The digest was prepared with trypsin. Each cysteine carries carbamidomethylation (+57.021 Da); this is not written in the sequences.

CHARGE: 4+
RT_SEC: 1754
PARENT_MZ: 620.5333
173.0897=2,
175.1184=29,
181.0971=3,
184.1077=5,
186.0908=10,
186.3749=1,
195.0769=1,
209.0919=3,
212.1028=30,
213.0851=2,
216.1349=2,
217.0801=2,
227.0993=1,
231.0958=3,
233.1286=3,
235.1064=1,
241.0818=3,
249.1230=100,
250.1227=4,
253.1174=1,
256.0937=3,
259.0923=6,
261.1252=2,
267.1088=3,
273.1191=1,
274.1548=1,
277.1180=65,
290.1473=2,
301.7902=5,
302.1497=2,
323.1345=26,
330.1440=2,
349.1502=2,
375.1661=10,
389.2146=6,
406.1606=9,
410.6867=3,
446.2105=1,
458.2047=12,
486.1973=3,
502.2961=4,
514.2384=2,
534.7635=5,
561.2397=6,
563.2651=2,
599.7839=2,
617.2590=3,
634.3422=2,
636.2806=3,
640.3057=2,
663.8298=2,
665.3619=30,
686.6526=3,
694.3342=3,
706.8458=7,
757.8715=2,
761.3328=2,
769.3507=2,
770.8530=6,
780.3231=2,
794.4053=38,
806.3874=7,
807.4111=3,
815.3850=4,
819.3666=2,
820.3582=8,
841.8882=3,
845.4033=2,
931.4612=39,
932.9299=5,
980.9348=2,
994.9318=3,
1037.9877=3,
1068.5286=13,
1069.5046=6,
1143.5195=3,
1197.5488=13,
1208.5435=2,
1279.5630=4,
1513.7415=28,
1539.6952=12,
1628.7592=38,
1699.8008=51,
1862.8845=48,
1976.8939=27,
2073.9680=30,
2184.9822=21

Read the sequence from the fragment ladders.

The neutral mass is 2478.104 Da for the 4+ precursor at m/z 620.5333.

Here is the y series, read from the C-terminus and starting from water plus a proton (19.018):
y1 175.1184: +156.1006 = R
y2 290.1473: +115.0289 = D
y3 389.2146: +99.0673 = V
y4 502.2961: +113.0815 = L/I
y5 665.3619: +163.0658 = Y
y6 794.4053: +129.0434 = E
y7 931.4612: +137.0559 = H
y8 1068.5286: +137.0674 = H
y? 1513.7415: +445.2129 = a gap (residues unknown)
y? 1628.7592: +115.0177 = D
y? 1699.8008: +71.0416 = A
y? 1976.8939: +277.0931 = maybe N + Y; order not shown
MH+ minus the last y ion: 502.22 = a gap (residues unknown)

b series from the N-terminal end, starting value H+ (1.007):
b2 277.1180: +276.1107 = maybe E + F; order not shown
b3 406.1606: +129.0426 = E
b5 617.2590: +211.0984 = maybe N + P; order not shown
b6 780.3231: +163.0641 = Y

Across the two ladders, b 406.1606 to the complement of y 1976.8939: 97.06 = P
Across the two ladders, b 617.2590 to the complement of y 1976.8939: 114.03 = N

These singly charged ions give only part of the sequence: (276.1107 Da)EPNYAD(445.2129 Da)HHEYLVDR. Mass does not tell L from I, so L stands for either.

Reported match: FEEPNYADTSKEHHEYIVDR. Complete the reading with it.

276.1107 Da is FE, whose residues add up to 276.111.
445.2129 Da is TSKE, whose residues add up to 445.217.
Total: 2478.109 Da calculated, 2478.104 Da from the precursor.

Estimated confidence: high
Peak identities:
mz,ion
175.12,y1
184.11,internal PN-CO
212.10,internal PN
216.13,internal SK
217.08,internal DT
231.10,internal EE-CO
235.11,internal YA
241.08,internal EE-H2O
249.12,a2
259.09,internal EE
267.11,internal EH
273.12,y2-NH3
277.12,b2
290.15,y2
349.15,internal NYA
375.17,internal PNY
389.21,y3
406.16,b3
502.30,y4
534.76,y8^2
617.26,b5
665.36,y5
706.85,y11^2
780.32,b6
794.41,y6
806.39,y13-NH3^2
841.89,y14-NH3^2
931.46,y7
1068.53,y8
1197.55,y9
1513.74,y12
1628.76,y13
1699.80,y14
1862.88,y15
1976.89,y16
2073.97,y17
2184.98,y18-H2O